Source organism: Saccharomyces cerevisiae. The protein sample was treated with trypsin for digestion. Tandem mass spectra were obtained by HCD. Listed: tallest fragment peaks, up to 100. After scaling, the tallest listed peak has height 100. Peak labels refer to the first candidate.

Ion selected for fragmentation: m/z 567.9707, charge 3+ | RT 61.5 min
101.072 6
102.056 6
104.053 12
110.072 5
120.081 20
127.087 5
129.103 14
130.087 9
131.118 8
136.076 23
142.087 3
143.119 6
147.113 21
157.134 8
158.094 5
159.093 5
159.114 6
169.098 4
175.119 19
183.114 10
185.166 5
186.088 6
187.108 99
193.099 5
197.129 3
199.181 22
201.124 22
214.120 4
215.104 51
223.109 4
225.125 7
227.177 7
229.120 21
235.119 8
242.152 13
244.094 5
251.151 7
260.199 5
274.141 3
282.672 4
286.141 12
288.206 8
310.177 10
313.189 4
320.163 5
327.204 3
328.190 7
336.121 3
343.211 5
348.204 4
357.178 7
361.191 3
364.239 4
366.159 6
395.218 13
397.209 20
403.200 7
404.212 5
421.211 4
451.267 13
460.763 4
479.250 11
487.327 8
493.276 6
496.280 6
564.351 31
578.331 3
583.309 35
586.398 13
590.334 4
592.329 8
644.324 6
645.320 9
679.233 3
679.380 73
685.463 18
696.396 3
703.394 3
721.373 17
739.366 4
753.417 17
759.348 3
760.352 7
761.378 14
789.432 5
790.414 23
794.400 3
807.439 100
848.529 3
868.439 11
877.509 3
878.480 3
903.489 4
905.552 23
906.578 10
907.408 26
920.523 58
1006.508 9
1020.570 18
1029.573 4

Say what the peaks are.
E immonium 102.056
M immonium 104.053
H immonium 110.072
y1-H2O 129.103
y1-NH3 130.087
Y immonium 136.076
y1 147.113
y2 310.177
b6++ 361.191
b3 366.159
y3 397.209
b4 479.250
y4 496.280
y5 583.309
b5 592.329
y6 696.396
b6 721.373
y7 753.417
y8 868.439
b9 1006.508

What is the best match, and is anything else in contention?
1. MPHLIELDGLSVSYK | confident, 99%

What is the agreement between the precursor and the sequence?
m/z (calc) = 567.9675; error = +5.6 ppm.

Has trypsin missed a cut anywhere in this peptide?
No site was missed.

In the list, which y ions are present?
y1, y2, y3, y4, y5, y6, y7 and y8.